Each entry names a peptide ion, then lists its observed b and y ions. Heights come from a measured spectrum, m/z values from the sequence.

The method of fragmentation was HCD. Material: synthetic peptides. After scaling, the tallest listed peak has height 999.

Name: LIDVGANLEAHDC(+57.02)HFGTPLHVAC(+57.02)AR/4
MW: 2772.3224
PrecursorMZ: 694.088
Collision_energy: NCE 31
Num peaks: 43
175.12 57 y1
227.18 468 b2
246.16 30 y2
342.20 755 b3
357.18 169 y6^2
406.19 24 y3
441.27 27 b4
462.25 232 y8^2
477.22 180 y4
498.29 23 b5
509.24 20 y13^3
512.77 26 y9^2
541.28 49 y10^2
576.29 223 y5
593.27 52 y15^3
614.82 90 y11^2
616.95 49 y16^3
617.62 25 b17^3
659.97 49 y17^3
683.37 80 b7
697.66 88 y18^3
713.35 159 y6
735.67 211 y19^3
759.35 140 y20^3
763.36 132 y13^2
773.36 74 b14^2
778.36 999 y21^3
811.38 286 y22^3
820.87 49 y14^2
826.44 43 y7
849.73 666 y23^3
887.42 99 y24^3
889.40 164 y15^2
923.49 304 y8
924.92 183 y16^2
925.93 87 b17^2
989.44 203 y17^2
1024.54 31 y9
1045.99 50 y18^2
1081.56 123 y10
1103.01 89 y19^2
1167.04 98 y21^2
1228.63 43 y11

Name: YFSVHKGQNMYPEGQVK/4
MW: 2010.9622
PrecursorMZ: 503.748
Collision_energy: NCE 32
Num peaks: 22
147.11 61 y1
246.18 50 y2
311.14 130 b2
329.18 292 y6^2
374.24 6 y3
398.17 33 b3
410.71 7 y7^2
431.26 225 y4
460.23 9 y12^3
474.24 16 b8^2
531.26 67 b9^2
560.30 162 y5
596.78 87 b10^2
597.28 67 y10^2
634.30 20 b5
657.36 999 y6
678.31 22 b11^2
762.39 6 b6
820.42 53 y7
947.47 9 b8
951.46 6 y8
1061.52 9 b9

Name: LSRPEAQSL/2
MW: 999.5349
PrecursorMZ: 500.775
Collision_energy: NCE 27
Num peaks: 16
132.10 247 y1
201.12 97 b2
219.13 759 y2
292.16 5 b5^2
327.68 46 b6^2
347.19 30 y3
357.22 137 b3
391.71 312 b7^2
435.23 353 b8^2
583.32 144 b5
644.33 63 y6
654.36 328 b6
782.42 999 b7
800.43 39 y7
869.45 292 b8
887.46 66 y8

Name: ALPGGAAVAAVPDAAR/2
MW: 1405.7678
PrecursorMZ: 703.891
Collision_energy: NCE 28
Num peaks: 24
175.12 33 y1
185.13 36 b2
282.18 7 b3
317.19 37 y3
339.20 10 b4
396.22 12 b5
467.26 31 b6
529.27 156 y5
538.30 31 b7
563.30 6 y13^2
611.83 999 y14^2
628.34 80 y6
637.37 37 b8
668.37 26 y15^2
699.38 138 y7
708.40 12 b9
770.42 306 y8
779.44 24 b10
869.48 125 y9
940.52 92 y10
1011.56 20 y11
1068.58 25 y12
1125.60 30 y13
1222.65 42 y14

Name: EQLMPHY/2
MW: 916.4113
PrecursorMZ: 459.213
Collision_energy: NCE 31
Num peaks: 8
182.08 16 y1
258.11 97 b2
274.12 9 y4^2
319.14 674 y2
371.19 19 b3
416.19 999 y3
547.23 141 y4
660.32 135 y5

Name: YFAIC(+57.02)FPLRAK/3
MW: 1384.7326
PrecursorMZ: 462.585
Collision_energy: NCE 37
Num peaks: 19
147.11 15 y1
218.15 18 y2
292.70 86 y5^2
311.14 170 b2
366.23 14 y6^2
374.25 55 y3
382.18 136 b3
446.25 58 y7^2
487.34 95 y4
495.26 16 b4
502.79 16 y8^2
538.31 11 y9^2
584.39 999 y5
611.84 3 y10^2
655.29 3 b5
731.46 362 y6
891.49 421 y7
1004.57 54 y8
1075.61 14 y9

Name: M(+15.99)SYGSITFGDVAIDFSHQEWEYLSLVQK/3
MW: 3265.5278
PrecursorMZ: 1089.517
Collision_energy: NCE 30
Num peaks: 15
147.11 213 y1
235.07 780 b2
275.17 258 y2
374.24 327 y3
398.14 804 b3
487.32 182 y4
574.36 620 y5
1011.50 272 y16^2
1047.02 338 y17^2
1165.63 282 y9
1182.58 566 y20^2
1256.11 287 y21^2
1306.64 999 y22^2
1363.18 257 y23^2
1406.70 253 y24^2

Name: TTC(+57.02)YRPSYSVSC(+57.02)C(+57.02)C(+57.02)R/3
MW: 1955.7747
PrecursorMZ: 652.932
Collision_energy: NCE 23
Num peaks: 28
203.10 255 b2
328.11 47 y4^2
335.15 20 y2
341.65 12 b5^2
363.13 16 b3
371.63 171 y5^2
421.16 64 y6^2
464.68 38 y7^2
495.18 81 y3
515.23 62 b8^2
558.74 157 b9^2
608.28 91 b10^2
638.25 53 y10^2
651.79 59 b11^2
655.21 199 y4
682.30 36 b5
716.30 62 y11^2
742.24 568 y5
797.83 224 y12^2
841.31 86 y6
866.38 22 b7
877.85 999 y13^2
928.34 125 y7
928.37 125 y14^2
1029.45 34 b8
1116.48 86 b9
1215.55 57 b10
1302.58 10 b11